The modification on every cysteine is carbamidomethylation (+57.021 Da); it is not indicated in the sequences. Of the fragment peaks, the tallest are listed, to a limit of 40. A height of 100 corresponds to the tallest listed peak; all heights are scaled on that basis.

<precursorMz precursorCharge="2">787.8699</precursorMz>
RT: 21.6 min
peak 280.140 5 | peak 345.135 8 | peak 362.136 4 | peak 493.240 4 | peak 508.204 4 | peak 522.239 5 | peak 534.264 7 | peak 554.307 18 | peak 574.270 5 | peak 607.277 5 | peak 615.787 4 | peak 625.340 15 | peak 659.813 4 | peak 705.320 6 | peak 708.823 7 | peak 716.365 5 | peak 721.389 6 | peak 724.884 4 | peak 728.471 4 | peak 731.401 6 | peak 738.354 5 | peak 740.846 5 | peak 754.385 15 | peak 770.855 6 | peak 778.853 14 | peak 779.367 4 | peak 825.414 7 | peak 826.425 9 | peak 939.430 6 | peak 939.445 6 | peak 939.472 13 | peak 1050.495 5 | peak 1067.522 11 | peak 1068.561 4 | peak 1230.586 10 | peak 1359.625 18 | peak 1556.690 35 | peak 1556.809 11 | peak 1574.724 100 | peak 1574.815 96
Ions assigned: y4 554.307, y5 625.340, y6 754.385, y7 825.414, y8 939.472, y9 1067.522, y9^2 534.264, y10 1230.586, y10^2 615.787, y11 1359.625, b3 345.135, b4 508.204, y9-NH3 1050.495, y10-NH3^2 607.277, p-H2O^2 778.853, p 1574.724
Potential peptides:
1. TNEYQNAEAHQ(deam)LR: high, 95%
Calculated monoisotopic mass: 1573.7121 Da; Explained intensity: 50%; Bond coverage: 8 of 12; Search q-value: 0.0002; Neutral mass: 1573.725 Da

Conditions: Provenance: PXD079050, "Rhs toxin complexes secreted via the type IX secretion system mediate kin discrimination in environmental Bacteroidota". Origin (species): Chryseobacterium nematophagum. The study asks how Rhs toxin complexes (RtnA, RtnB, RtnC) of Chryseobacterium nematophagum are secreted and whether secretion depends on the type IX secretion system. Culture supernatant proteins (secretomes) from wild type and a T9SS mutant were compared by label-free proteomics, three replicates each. Peptides were produced with trypsin as the protease. The instrument in this experiment was timsTOF HT.